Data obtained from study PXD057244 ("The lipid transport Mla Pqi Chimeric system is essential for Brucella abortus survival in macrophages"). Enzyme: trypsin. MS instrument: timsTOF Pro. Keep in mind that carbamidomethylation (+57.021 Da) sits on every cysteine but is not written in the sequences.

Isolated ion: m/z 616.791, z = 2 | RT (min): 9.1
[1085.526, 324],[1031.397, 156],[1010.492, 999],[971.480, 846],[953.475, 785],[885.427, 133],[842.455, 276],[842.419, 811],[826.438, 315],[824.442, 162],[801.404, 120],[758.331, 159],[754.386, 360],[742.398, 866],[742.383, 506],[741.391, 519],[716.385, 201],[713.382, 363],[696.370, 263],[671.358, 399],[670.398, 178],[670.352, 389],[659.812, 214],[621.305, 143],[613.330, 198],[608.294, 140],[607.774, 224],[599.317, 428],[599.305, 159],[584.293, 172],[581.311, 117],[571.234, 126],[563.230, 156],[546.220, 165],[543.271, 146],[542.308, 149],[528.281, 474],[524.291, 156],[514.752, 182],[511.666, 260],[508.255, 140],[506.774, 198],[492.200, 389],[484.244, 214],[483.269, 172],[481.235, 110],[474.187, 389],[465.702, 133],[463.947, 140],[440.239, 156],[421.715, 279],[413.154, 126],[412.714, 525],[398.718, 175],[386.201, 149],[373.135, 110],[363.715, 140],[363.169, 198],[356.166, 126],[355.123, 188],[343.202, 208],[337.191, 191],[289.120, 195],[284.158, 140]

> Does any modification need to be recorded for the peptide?
No reportable modification.

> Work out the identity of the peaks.
1010.492 -> b12-H2O, 971.480 -> b11, 953.475 -> b11-H2O, 412.714 -> b10-H2O++, 741.391 -> b9, 528.281 -> b6, 599.317 -> b7, 474.187 -> y5-H2O, 492.200 -> y5, 670.352 -> b8, 1085.526 -> b13, 421.715 -> b10++, 514.752 -> b12++, 824.442 -> b10-H2O, 563.230 -> y6, 543.271 -> b13++, 581.311 -> b7-H2O, 373.135 -> y4-H2O

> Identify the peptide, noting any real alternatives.
AGAKAEAAATEGGE, probability 0.99

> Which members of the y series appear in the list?
y5 and y6.

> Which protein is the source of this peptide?
Large ribosomal subunit protein uL3 (rplC, Q57CQ8), residues 224 to 237.

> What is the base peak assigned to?
Ion: b12-H2O. m/z: 1010.492. Corresponds to the first 12 residues (AGAKAEAAATEG), charge 1+ after loss of water.